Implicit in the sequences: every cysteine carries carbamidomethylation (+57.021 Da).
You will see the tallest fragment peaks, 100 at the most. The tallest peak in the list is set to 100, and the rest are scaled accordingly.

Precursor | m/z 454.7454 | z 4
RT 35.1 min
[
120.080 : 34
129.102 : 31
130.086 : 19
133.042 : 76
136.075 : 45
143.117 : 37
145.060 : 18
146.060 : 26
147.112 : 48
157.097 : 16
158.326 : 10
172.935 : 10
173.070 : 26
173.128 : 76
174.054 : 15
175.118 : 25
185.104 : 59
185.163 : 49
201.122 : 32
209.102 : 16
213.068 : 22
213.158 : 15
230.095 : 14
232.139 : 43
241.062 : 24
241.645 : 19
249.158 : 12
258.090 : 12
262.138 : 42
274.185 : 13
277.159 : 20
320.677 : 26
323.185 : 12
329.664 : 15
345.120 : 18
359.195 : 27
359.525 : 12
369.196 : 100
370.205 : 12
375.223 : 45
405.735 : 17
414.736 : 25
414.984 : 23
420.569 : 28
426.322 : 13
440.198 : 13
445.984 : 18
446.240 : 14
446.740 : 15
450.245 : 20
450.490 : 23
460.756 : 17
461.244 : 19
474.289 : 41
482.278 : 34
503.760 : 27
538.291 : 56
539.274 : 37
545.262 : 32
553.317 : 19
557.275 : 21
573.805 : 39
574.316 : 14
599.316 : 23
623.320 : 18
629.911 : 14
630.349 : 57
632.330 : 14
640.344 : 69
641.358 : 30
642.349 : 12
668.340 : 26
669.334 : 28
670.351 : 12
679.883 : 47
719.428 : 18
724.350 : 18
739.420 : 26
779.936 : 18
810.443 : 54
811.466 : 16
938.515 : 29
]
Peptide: CPSIVIAHQAVSALHGR [98%]
Mods: only the fixed ones
Monoisotopic mass: 1814.9574 Da
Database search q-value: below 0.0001
Taxon: Caenorhabditis elegans
Observed mass: 1814.952 Da
Peaks accounted for: y3 (369.196) | a1 (133.042) | internal SI-CO (173.128) | y6 (640.344) | y3²⁺ (185.104) | y12²⁺ (630.349) | y10²⁺ (538.291) | y8 (810.443) | internal IV-CO (185.163) | y13²⁺ (679.883) | y2 (232.139) | y11²⁺ (573.805) | b10²⁺ (539.274) | y4 (482.278) | internal SI (201.122) | y9 (938.515) | y12³⁺ (420.569) | b9²⁺ (503.760) | y10³⁺ (359.195) | y7 (739.420) | y6²⁺ (320.677) | y16⁴⁺ (414.736) | y1 (175.118) | y16⁴⁺ 13C (414.984) | p-NH3⁴⁺ (450.490) | b5 (557.275) | p-H2O⁴⁺ (450.245) | y5²⁺ (277.159) | y4²⁺ (241.645) | y9-NH3²⁺ (461.244) | y5 (553.317) | y6-NH3 (623.320) | y15²⁺ (779.936) | b3 (345.120) | y9-H2O²⁺ (460.756) | y8²⁺ (405.735) | internal AH (209.102) | internal IV (213.158) | a2 (230.095) | b12²⁺ (632.330) | b4-H2O (440.198) | b2 (258.090) | y7²⁺ (370.205) | b6 (670.351)

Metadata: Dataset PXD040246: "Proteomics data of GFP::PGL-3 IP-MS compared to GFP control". Derived from Caenorhabditis elegans. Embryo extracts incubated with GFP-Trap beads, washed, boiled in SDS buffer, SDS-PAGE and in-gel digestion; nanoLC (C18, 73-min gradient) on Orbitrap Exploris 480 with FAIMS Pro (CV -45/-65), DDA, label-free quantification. Experimental condition: material: embryos; treatment: heat stress (26 °C); extract: GFP-Trap immunoprecipitation. enzyme=trypsin. Fragment spectra were generated by HCD and measured on Orbitrap Exploris 480.